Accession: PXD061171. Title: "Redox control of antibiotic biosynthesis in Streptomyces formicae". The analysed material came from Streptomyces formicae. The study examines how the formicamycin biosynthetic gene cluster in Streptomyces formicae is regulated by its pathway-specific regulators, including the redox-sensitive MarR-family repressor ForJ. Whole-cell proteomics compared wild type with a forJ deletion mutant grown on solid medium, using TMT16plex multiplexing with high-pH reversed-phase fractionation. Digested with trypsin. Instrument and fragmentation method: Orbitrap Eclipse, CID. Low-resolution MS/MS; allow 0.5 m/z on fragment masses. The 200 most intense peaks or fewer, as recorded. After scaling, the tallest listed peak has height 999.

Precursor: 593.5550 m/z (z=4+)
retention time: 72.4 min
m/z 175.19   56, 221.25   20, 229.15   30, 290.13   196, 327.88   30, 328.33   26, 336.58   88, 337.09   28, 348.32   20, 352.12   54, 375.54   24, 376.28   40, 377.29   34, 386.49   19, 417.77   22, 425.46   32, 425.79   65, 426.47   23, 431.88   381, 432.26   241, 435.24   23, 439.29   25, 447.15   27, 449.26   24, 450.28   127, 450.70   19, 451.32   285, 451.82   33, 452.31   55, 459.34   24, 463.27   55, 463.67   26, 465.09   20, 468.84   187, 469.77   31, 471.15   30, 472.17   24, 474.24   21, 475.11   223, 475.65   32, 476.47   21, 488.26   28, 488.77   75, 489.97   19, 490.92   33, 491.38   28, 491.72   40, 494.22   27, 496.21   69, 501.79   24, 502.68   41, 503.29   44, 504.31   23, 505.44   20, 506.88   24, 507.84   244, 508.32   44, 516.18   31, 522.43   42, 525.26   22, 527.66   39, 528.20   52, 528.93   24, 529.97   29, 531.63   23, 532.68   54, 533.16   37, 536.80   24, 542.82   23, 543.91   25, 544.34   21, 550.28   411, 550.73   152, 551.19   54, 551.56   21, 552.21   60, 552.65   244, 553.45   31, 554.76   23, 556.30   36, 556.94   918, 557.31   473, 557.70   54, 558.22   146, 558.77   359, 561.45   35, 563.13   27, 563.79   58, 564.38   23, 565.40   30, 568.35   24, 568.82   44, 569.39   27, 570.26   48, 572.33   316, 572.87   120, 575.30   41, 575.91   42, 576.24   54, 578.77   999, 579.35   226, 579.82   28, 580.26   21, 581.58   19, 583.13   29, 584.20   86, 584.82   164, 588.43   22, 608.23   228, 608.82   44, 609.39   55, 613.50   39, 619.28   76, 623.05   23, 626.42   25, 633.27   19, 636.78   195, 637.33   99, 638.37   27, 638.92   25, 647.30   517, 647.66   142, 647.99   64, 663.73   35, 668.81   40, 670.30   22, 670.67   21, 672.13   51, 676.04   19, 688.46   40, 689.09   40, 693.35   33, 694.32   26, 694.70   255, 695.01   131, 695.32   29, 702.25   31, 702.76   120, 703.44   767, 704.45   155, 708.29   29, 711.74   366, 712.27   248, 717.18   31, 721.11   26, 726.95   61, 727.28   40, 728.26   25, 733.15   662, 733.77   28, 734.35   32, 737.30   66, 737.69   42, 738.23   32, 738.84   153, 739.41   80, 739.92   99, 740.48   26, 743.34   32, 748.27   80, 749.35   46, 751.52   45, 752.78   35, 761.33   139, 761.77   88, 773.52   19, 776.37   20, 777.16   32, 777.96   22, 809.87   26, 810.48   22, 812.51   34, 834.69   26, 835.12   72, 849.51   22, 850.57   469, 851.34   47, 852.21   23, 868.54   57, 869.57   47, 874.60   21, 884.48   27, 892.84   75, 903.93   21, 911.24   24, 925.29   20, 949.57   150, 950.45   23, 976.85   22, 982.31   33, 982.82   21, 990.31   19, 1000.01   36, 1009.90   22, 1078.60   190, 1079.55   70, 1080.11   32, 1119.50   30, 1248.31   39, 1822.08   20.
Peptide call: [TMTpro]-AVLDFVEHGPGASDRPEDR
Reliability: 99%
Explained intensity: 43%
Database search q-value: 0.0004
Protein: Hydrolase, putative (KY5_6755c, A0A291QJZ1)
Protein positions: 274-292
Interpreted peaks:
| m/z | ion |
|---|---|
| 175.19 | y(1) |
| 290.13 | y(2) |
| 336.58 | y(5)²⁺ |
| 376.28 | b(1) |
| 431.88 | y(12)³⁺ |
| 516.18 | y(4) |
| 550.28 | y(10)²⁺ |
| 556.94 | y(15)³⁺ |
| 578.77 | y(11)²⁺ |
| 588.43 | b(3) |
| 608.23 | b(8)²⁺ |
| 636.78 | b(9)²⁺ |
| 647.30 | y(12)²⁺ |
| 694.70 | b(17)³⁺ |
| 702.76 | y(13)-H2O²⁺ |
| 703.44 | b(4) |
| 704.45 | b(4)+i |
| 711.74 | y(13)²⁺ |
| 733.15 | b(18)³⁺ |
| 761.33 | y(14)²⁺ |
| 850.57 | b(14)²⁺ or b(5) |
| 949.57 | b(6) |
| 950.45 | b(6)+i |
| 1078.60 | b(7) |
| 1079.55 | b(7)+i |